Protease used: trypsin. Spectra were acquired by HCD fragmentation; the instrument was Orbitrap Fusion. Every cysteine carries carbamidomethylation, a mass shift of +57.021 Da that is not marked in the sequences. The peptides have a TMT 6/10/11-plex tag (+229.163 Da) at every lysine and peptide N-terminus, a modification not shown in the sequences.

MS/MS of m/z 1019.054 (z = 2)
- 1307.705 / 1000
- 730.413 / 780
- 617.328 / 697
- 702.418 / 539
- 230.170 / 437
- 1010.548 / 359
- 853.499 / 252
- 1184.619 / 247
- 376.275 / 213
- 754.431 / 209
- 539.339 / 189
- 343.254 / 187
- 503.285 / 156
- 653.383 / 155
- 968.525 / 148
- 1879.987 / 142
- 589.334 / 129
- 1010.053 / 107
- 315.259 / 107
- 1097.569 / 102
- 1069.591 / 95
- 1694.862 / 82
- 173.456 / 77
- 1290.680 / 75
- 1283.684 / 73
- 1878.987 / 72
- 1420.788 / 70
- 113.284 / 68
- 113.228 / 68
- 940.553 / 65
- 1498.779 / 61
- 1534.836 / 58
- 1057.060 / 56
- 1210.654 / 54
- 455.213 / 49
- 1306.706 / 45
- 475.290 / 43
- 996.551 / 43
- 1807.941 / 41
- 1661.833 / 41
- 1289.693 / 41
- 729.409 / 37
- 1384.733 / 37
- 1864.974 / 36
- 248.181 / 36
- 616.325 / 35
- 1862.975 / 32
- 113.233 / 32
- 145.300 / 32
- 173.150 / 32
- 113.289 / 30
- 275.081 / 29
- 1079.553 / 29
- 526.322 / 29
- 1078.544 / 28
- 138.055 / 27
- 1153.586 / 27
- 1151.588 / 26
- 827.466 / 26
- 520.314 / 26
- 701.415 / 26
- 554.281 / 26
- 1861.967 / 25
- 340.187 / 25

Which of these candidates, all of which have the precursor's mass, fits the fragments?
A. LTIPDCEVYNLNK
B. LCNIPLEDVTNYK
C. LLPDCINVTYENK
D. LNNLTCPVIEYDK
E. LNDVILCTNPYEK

Candidate B. The b and y ions that match come to 4 for A, 24 for B, 4 for C, 4 for D and 4 for E.

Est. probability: 0.99
Peak identities: 230.17 whole tag | 275.08 int(CN) | 315.26 a1 | 340.19 int(PLE) | 343.25 b1 | 376.28 y1 | 455.21 int(PLED) | 475.29 a2 | 503.29 b2 | 539.34 y2 | 554.28 int(PLEDV) | 589.33 a3 | 617.33 b3 | 653.38 y3 | 702.42 a4 | 730.41 b4 | 754.43 y4 | 827.47 b5 | 853.50 y5 | 940.55 b6 | 968.53 y6 | 1010.05 precursor-18(2+) | 1010.55 precursor-17(2+) | 1069.59 b7 | 1079.55 y7-18 | 1097.57 y7 | 1184.62 b8 | 1210.65 y8 | 1283.68 b9 | 1289.69 y9-18 | 1290.68 y9-17 | 1307.71 y9 | 1384.73 b10 | 1420.79 y10 | 1498.78 b11 | 1534.84 y11 | 1661.83 b12 | 1694.86 y12